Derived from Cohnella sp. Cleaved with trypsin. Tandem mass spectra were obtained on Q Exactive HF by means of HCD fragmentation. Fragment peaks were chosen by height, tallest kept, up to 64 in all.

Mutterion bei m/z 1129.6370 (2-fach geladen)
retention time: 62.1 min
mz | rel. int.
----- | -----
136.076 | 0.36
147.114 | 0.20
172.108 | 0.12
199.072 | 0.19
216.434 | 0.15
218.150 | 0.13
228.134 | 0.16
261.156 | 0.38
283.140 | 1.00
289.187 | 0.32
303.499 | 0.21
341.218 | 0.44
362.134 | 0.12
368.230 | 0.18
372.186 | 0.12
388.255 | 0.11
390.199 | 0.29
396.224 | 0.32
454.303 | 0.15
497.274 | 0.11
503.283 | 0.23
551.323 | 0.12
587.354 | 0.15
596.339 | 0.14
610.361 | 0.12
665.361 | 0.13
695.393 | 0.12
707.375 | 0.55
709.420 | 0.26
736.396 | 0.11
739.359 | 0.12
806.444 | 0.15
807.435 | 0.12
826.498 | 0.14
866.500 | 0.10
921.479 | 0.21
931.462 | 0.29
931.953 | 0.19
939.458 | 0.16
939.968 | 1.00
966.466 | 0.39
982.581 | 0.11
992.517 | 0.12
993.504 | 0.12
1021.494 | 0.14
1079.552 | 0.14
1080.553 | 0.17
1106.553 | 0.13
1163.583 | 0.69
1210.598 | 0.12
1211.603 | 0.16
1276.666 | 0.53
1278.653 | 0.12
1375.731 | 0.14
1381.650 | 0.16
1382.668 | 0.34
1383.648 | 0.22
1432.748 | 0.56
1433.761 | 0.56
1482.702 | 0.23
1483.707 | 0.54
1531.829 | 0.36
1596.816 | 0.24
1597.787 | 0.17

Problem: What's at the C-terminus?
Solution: K = lysine.

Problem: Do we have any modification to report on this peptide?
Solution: No reportable modification.

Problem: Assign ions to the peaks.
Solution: 147.114 -> y1 +K, 218.150 -> y2 +A, 289.187 -> y3 +A, 388.255 -> y4 +V, 551.323 -> y5 +Y, 665.361 -> y6 +N, 736.396 -> y7 +A, 921.479 -> y9 +GQ, 992.517 -> y10 +A, 1106.553 -> y11 +N, 1163.583 -> y12 +G, 1276.666 -> y13 +L, 1375.731 -> y14 +V, 1432.748 -> y15 +G, 1531.829 -> y16 +V, 341.218 -> b3 +IIN, 454.303 -> b4 +I, 826.498 -> b8, 982.581 -> b10 +GV, 807.435 -> y17-NH3++, 610.361 -> b6-H2O, 709.420 -> b7-H2O, 866.500 -> b9-NH3, 136.076 -> immonium Y, 1433.761 -> y15 isotope

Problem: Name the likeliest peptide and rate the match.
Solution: IINISSVVGVLGNAGQANYVAAK [0.99]